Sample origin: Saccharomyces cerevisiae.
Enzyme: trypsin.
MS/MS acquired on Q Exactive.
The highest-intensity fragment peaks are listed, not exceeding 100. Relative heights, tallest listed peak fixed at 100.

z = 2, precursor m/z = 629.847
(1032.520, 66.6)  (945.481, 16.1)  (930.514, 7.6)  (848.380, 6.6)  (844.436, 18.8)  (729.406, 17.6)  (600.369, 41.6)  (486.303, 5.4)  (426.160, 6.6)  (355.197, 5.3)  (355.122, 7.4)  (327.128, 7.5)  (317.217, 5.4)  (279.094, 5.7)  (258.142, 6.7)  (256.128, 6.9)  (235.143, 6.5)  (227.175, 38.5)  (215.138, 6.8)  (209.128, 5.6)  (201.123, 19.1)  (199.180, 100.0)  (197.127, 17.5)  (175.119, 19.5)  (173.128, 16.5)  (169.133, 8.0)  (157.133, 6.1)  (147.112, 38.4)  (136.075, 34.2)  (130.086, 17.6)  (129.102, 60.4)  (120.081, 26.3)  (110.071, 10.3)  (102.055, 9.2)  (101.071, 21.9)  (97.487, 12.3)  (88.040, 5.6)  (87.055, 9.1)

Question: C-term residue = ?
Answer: Lysine (K)

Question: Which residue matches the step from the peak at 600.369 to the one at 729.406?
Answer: The residue matching the gap of 129.037 is glutamate (E), residue mass 129.043.

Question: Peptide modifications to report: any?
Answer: No, there is none to report.

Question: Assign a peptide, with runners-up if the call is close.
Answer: LLSTDEPSAVVK (near certain, 99%)

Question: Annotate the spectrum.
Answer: 147.112: y1, 600.369: y6, 729.406: y7, 844.436: y8, 945.481: y9, 1032.520: y10, 227.175: b2, 129.102: y1-H2O, 130.086: y1-NH3, 199.180: a2, 173.128: int(LS-CO), 201.123: int(LS), 256.128: int(PSA), 258.142: int(SAV), 355.197: int(PSAV), 88.040: immonium D, 102.055: immonium E

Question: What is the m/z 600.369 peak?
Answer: For m/z 600.369, the assignment is y6: the last 6 residues (PSAVVK), charge 1+.

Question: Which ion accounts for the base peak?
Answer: The peak at m/z 199.180 is a2: the first 2 residues (LL), charge 1+, minus CO.

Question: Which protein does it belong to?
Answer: F-box protein HRT3 (HRT3, Q12347), residues 241 to 252.

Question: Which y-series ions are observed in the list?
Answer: y1, y6, y7, y8, y9 and y10.